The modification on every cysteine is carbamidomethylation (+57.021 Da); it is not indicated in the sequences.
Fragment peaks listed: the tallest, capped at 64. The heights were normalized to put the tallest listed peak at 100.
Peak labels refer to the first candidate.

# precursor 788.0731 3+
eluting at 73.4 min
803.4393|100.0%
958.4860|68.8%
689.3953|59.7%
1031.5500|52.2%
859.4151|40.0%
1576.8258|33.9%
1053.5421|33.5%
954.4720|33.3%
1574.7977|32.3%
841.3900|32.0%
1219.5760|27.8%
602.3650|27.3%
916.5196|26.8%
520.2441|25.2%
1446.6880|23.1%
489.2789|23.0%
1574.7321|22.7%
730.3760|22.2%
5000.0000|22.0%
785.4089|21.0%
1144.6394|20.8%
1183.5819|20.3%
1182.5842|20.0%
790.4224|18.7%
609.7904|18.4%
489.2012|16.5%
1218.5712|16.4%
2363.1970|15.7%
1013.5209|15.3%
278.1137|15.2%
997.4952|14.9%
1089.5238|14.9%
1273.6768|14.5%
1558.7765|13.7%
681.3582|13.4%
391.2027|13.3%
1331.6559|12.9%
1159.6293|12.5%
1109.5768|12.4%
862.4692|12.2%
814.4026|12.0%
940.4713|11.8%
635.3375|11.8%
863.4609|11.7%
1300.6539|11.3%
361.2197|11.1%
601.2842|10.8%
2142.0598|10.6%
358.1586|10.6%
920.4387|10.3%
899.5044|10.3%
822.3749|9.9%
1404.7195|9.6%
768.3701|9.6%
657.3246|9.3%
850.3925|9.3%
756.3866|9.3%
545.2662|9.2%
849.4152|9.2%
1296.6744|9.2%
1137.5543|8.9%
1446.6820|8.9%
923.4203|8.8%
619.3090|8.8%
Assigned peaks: 358.1586 = int ELD, 361.2197 = y3, 489.2012 = int EVME, 489.2789 = y4, 545.2662 = b10^2, 602.3650 = y5, 609.7904 = b11^2, 657.3246 = b12-H2O^2, 689.3953 = y6, 730.3760 = b7, 803.4393 = y7, 859.4151 = b8, 899.5044 = y8-NH3, 916.5196 = y8, 940.4713 = b9-H2O, 958.4860 = b9, 1031.5500 = y9, 1089.5238 = b10, 1144.6394 = y10, 1218.5712 = b11, 1273.6768 = y11, 1331.6559 = b12, 1404.7195 = y12, 1446.6820 = b13
Assignment: TTGNDKIEVMELDLNSLQSVR
Reliability: confident
Lower-ranked matches: none close
Formula: C98H168N28O37S; Calculated mass: 2361.1846 Da; Precursor mass error: +5.4 ppm; Matched intensity: 48%; Backbone bonds with an ion: 12 of 20; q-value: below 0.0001; Observed mass: 2361.197 Da; Order not shown by the fragments: T1-I7, S19-R21
Likely also present: YNIEVICEYITR (2+), giving 278.1137 = b2, 520.2441 = b4, 619.3090 = b5, 681.3582 = y5, 841.3900 = y6, 954.4720 = y7, 1053.5421 = y8, 1182.5842 = y9

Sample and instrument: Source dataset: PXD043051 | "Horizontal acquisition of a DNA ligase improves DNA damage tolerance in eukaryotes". The sample analysed here came from Adineta vaga. Conditions of this sample: material: whole animal soluble protein extract. Protease used: trypsin. Note that the instrument was timsTOF Pro.